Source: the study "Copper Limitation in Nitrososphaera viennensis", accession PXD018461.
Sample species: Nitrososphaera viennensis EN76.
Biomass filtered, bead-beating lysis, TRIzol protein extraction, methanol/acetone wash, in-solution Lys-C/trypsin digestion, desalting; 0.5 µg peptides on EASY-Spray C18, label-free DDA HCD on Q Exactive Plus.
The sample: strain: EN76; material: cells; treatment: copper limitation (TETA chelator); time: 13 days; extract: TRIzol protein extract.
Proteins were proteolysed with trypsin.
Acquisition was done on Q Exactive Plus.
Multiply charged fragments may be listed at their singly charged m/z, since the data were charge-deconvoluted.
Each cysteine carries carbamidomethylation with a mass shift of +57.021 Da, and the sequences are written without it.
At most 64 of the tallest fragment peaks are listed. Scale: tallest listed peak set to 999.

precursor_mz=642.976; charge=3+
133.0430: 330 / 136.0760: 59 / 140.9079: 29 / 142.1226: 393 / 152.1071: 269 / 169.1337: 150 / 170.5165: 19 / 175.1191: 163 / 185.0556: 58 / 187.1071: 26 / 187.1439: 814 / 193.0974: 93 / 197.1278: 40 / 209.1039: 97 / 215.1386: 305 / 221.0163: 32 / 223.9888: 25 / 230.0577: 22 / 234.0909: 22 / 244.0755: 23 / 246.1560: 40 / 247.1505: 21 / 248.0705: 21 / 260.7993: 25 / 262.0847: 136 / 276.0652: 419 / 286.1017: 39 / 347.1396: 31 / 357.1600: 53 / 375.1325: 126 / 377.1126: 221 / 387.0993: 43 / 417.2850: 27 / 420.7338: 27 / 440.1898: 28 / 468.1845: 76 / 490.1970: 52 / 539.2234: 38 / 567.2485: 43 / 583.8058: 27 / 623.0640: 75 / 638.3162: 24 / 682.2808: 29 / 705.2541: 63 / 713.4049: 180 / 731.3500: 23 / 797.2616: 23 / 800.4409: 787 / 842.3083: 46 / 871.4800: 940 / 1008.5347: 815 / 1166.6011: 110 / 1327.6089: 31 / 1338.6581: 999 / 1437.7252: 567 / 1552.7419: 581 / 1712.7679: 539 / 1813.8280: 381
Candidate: LTCDVGDSAHASAPWLAR
Assignment confidence: almost certain
PTMs: only the fixed ones
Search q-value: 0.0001
Protein's organism: Nitrososphaera viennensis
Measured neutral mass: 1925.906 Da
Residues whose order the peaks leave open: G6-D7, S8-A9, A13-L16
Marked peaks:
C(cam) immonium: 133.0430
y1: 175.1191
a2: 187.1439
b2-18: 197.1278
int(AH): 209.1039
b2: 215.1386
int(TC-28): 234.0909
int(TC-18): 244.0755
y2: 246.1560
int(CD-28): 248.0705
int(TC): 262.0847
int(CD): 276.0652
b3-18: 357.1600
int(CDV): 375.1325
int(TCD): 377.1126
b4: 490.1970
y11^2: 583.8058
y6: 713.4049
y7: 800.4409
y8: 871.4800
y9: 1008.5347
y11: 1166.6011
y13: 1338.6581
y14: 1437.7252
y15: 1552.7419
y16: 1712.7679
y17: 1813.8280